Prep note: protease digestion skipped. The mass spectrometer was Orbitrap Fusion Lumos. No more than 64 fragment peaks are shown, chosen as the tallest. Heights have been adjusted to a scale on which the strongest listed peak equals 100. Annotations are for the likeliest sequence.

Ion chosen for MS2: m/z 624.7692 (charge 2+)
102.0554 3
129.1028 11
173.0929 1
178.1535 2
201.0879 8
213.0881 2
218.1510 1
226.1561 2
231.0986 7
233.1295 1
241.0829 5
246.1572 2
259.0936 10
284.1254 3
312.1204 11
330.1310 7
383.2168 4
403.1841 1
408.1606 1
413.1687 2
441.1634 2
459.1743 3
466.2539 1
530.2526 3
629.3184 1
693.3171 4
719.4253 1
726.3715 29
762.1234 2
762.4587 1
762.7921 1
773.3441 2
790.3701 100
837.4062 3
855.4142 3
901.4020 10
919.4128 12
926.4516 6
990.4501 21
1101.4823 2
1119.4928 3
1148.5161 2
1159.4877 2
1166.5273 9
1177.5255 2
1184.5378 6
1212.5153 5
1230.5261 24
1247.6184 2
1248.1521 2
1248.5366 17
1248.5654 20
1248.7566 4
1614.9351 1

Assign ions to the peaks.
246.1572 y2 +RA
383.2168 y3 +H
530.2526 y4 +M[Oxidation]
693.3171 y5 +Y
790.3701 y6 +P
919.4128 y7 +E
990.4501 y8 +A
1119.4928 y9 +E
259.0936 b2 +EE
330.1310 b3 +A
459.1743 b4 +E
1159.4877 b9
466.2539 y4-CH4SO
629.3184 y5-CH4SO
726.3715 y6-CH4SO
773.3441 y6-NH3
855.4142 y7-CH4SO
901.4020 y7-H2O
926.4516 y8-CH4SO
1101.4823 y9-H2O
241.0829 b2-H2O
312.1204 b3-H2O
441.1634 b4-H2O
102.0554 a1
231.0986 a2
1248.5366 p
173.0929 int(EA-CO)
201.0879 int(EA)
408.1606 int(PYM[Oxidation])

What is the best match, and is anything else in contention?
#1 EEAEPYM[Oxidation]HRA, probability 99%

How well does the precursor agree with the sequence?
Expected m/z 624.7693; deviation -0.2 ppm.

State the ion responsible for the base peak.
The ion y6 gives the peak at m/z 790.3701; it corresponds to the last 6 residues (PYMHRA), charge 1+.

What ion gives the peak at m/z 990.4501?
The peak at m/z 990.4501 is the ion y8, which here means the last 8 residues (AEPYMHRA), charge 1+.

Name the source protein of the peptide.
Serine/threonine-protein kinase TAO2 (TAOK2, Q9UL54), residues 333 to 342.